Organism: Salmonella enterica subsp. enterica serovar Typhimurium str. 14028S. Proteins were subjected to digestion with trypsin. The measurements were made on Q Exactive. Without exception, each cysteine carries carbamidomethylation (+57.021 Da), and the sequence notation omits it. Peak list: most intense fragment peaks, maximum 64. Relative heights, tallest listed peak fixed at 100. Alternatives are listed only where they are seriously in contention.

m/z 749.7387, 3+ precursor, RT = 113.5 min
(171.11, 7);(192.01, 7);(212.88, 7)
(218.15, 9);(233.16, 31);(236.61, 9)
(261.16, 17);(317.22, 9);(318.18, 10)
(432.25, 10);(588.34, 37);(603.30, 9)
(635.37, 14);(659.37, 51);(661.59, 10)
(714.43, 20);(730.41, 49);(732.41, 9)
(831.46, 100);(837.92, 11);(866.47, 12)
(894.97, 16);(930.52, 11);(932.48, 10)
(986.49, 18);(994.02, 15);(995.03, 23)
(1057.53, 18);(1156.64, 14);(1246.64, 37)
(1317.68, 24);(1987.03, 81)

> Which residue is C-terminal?
Lysine, K.

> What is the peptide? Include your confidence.
LFGSIGTRDIADAVTAAGVDVAK (firm, 99%)

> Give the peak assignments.
171.11 internal IG, 218.15 y2, 233.16 a2, 261.16 b2, 317.22 y3, 318.18 b3, 432.25 y4, 588.34 y6, 659.37 y7, 730.41 y8, 831.46 y9, 930.52 y10, 994.02 y21 2+, 1246.64 b12, 1317.68 b13, 1987.03 y21

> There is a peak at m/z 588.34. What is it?
m/z 588.34 = y6; the last 6 residues (GVDVAK), charge 1+.

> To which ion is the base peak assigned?
Ion: y9. m/z: 831.46. Corresponds to the last 9 residues (TAAGVDVAK), charge 1+.

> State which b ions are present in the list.
b2, b3, b12 and b13.